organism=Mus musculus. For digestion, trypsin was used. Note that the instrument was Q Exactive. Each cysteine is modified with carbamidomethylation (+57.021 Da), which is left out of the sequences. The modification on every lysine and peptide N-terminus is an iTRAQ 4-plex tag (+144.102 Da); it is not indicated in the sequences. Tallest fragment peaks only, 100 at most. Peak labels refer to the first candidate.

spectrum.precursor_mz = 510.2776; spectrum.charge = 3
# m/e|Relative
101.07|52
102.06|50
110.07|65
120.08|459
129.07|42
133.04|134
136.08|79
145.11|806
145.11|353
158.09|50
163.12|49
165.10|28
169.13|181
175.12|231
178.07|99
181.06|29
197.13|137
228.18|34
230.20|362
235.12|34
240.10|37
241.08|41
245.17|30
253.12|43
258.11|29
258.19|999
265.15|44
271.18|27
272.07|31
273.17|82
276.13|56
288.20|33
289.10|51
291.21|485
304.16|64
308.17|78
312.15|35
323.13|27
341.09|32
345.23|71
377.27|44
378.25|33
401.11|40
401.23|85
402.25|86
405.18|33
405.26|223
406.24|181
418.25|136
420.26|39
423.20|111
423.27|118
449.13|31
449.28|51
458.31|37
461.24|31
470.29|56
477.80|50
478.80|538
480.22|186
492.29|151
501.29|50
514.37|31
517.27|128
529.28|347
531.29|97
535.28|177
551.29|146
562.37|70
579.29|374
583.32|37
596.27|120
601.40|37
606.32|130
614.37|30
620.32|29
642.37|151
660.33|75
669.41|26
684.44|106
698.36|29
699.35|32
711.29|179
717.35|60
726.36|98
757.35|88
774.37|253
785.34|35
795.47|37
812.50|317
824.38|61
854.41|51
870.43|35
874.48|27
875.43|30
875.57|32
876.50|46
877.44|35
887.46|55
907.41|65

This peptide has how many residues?
11 residues in total.

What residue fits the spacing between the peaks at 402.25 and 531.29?
The separation is 129.04, consistent with glutamate (E) at residue mass 129.04.

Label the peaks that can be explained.
145.11 = cleaved tag, 529.28 = b3, 774.37 = y6, 175.12 = y1, 642.37 = b4, 531.29 = y4, 757.35 = y6-17, 402.25 = y3, 401.23 = b2, 273.17 = b1, 660.33 = y5, 887.46 = y7, 101.07 = Q immonium, 501.29 = a3, 158.09 = y1-17, 102.06 = E immonium, 870.43 = y7-17, 288.20 = y2, 614.37 = a4, 245.17 = a1, 620.32 = y10-17^2, 271.18 = y2-17

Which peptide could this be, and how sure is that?
QQQLLNEENLR 99%

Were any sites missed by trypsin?
None were missed.